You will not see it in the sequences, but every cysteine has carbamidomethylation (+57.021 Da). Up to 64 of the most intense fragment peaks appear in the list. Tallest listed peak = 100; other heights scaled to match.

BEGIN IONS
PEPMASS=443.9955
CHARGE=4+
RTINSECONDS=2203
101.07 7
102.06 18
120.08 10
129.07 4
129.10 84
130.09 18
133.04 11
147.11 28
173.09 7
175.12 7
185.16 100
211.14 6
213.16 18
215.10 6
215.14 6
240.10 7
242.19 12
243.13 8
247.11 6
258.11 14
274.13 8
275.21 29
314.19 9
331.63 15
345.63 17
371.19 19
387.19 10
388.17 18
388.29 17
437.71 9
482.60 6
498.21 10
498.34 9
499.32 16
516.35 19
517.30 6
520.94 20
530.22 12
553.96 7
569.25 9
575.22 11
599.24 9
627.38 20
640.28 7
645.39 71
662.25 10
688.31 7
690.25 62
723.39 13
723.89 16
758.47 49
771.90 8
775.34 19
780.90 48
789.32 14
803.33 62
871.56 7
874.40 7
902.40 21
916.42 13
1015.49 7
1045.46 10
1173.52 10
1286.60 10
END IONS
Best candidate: LVDERECLLEQIKK (confidence 0.99)
Modifications: only the fixed ones
Elemental formula: C76H133N21O25S
Explained intensity: 67%
Bonds covered: 10 of 13
Organism: Homo sapiens
Observed mass: 1771.953 Da
Assignments:
  185.16 a2
  129.10 y1-H2O
  645.39 y5
  758.47 y6
  780.90 y12^2
  275.21 y2
  147.11 y1
  902.40 b7
  520.94 y12^3
  627.38 y5-H2O
  516.35 y4
  371.19 int LEQ
  213.16 b2
  130.09 y1-NH3
  102.06 immonium E
  388.29 y3
  499.32 y4-NH3
  723.89 y11^2 13C
  258.11 int EQ
  723.39 y11^2
  530.22 int DERE
  242.19 int IK
  575.22 int EREC
  133.04 immonium C(cam)
  314.19 y5-H2O^2
  498.34 y4-H2O
  243.13 int LE
  771.90 y12-H2O^2
  101.07 immonium Q
  874.40 a7
  1015.49 b8
  240.10 int EQ-H2O
  871.56 y7
  553.96 y13^3
  482.60 y11^3
  215.14 int LE-CO
  215.10 int VD

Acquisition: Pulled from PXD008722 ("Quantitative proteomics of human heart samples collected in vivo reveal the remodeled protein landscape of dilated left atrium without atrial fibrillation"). Derived from Homo sapiens. Experimental condition: material: right atrium biopsy; clinical group: mitral valve regurgitation; fraction: 1. The enzyme used for digestion was trypsin. Spectra were recorded on Q Exactive using HCD fragmentation.